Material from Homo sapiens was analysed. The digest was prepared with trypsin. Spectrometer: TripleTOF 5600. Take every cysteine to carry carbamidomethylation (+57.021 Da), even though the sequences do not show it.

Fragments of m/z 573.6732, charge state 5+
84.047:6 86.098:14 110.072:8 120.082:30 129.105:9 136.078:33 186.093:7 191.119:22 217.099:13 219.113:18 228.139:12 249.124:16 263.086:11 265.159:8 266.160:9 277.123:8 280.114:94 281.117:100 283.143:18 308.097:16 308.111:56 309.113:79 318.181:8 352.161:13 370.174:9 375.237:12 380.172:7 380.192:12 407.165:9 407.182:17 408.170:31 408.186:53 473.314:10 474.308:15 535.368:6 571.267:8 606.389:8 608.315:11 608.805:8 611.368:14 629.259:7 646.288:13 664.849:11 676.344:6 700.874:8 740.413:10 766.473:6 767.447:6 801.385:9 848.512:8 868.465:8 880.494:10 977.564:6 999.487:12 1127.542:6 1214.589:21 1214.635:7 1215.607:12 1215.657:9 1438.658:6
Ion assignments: {"375.237": "y3 +SLR", "474.308": "y4 +V", "611.368": "y5 +H", "740.413": "y6 +E", "868.465": "y7 +Q", "999.487": "y8 +M", "1127.542": "y9 +Q", "1214.589": "y10 +S", "676.344": "y11++ +H", "1438.658": "y12 +S", "801.385": "y13++ +Y", "277.123": "b2 +FE", "646.288": "b6", "629.259": "b6-NH3", "249.124": "a2", "283.143": "int. PGQ", "370.174": "int. PGQS", "86.098": "immonium L/I", "110.072": "immonium H", "120.082": "immonium F", "136.078": "immonium Y"}
Suggested sequence: FEPGQSYAGVVQYSHSQMQEHVSLR [0.99]
PTMs: none
Elemental formula: C125H186N36O40S
Intensity explained: 27%
Cleavages seen: 13 of 24
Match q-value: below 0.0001
Organism: Homo sapiens
Order not fixed by the main ion series: F1-E2, P3-S6, Y7-Q12, S23-R25